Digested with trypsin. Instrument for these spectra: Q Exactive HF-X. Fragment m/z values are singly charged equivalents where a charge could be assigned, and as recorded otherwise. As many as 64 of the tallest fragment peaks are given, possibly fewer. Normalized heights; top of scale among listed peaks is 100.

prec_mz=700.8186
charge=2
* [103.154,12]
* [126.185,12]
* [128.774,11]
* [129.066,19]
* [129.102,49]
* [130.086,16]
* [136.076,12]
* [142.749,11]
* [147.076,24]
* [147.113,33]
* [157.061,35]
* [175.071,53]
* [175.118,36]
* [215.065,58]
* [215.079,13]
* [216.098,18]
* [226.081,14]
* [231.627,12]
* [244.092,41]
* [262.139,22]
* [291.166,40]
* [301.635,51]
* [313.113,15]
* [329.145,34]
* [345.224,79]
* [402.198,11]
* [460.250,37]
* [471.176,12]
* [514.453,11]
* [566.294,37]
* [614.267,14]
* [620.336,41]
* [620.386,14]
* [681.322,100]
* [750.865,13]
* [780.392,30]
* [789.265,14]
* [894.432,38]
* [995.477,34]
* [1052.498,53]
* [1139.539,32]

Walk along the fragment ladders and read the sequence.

The precursor ion (m/z 700.8186, charge 2+) has a neutral mass of 1399.623 Da.

Starting from water plus a proton (19.018), the y series reads from the C-terminus:
y1 147.113: +128.095 = K
y3 291.166: +144.053 = a gap that could be G + S
y5 566.294: +275.128 = a gap that could be F + Q, or K + M(+15.99)
y6 681.322: +115.028 = D
y7 780.392: +99.070 = V
y8 894.432: +114.040 = N
y9 995.477: +101.045 = T
y10 1052.498: +57.021 = G
y11 1139.539: +87.041 = S
Last y ion to MH+: 261.09 = a gap that could be C(+57.02) + T, or M(+15.99) + N

Sequence with mass gaps: <gap 261.09>SGTNVD<gap 275.128><gap 144.053>K.

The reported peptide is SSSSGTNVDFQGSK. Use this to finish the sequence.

261.09 Da is SSS, whose residues add up to 261.096.
275.128 Da is FQ, whose residues add up to 275.127.
144.053 Da is GS, whose residues add up to 144.053.
Peptide mass: 1399.622 Da (calculated).

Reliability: 0.99
Assignments: y1 (147.113); y3 (291.166); y5 (566.294); y6 (681.322); y7 (780.392); y8 (894.432); y9 (995.477); y10 (1052.498); y11 (1139.539); b2 (175.071); y1-H2O (129.102); y1-NH3 (130.086); y4-NH3 (402.198); b2-H2O (157.061); b3-H2O (244.092); a2 (147.076); internal-TN (216.098); internal-NVD (329.145)